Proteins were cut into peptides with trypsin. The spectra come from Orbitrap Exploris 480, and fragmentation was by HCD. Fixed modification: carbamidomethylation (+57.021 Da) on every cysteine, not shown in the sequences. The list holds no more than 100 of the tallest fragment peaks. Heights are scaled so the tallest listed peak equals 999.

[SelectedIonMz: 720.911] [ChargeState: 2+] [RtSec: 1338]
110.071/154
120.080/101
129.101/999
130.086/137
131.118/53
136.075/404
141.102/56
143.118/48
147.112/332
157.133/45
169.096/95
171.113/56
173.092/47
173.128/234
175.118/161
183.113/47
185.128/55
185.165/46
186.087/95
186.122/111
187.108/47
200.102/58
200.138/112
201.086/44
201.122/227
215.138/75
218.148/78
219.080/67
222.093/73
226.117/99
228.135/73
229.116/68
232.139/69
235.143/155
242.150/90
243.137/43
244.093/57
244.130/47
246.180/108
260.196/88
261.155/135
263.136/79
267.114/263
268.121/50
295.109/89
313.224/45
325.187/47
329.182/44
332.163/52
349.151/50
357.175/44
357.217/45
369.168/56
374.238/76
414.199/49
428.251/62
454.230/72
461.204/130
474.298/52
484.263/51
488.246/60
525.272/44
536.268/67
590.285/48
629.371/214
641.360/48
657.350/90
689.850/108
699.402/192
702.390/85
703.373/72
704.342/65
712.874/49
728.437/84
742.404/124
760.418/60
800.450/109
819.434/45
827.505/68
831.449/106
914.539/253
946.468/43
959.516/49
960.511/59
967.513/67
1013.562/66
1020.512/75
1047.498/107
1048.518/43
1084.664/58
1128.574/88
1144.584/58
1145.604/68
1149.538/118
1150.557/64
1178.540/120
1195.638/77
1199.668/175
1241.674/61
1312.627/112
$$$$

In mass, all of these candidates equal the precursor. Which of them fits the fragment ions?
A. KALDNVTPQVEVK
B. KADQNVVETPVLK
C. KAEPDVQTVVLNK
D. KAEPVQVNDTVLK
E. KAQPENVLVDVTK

Best fit: A

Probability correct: 99%
Assigned peaks:
y1-H2O: 129.101
y1: 147.112
y6: 699.402
y1-NH3: 130.086
b7: 742.404
b2: 200.138
y7: 800.450
y2: 246.180
y10: 1128.574
b11: 1195.638
b9: 967.513
y9: 1013.562
b4: 428.251
y11: 1241.674
y4: 474.298
b9(2+): 484.263
b6: 641.360
b2-NH3: 183.113
y3-H2O: 357.217
b3: 313.224
b5-NH3: 525.272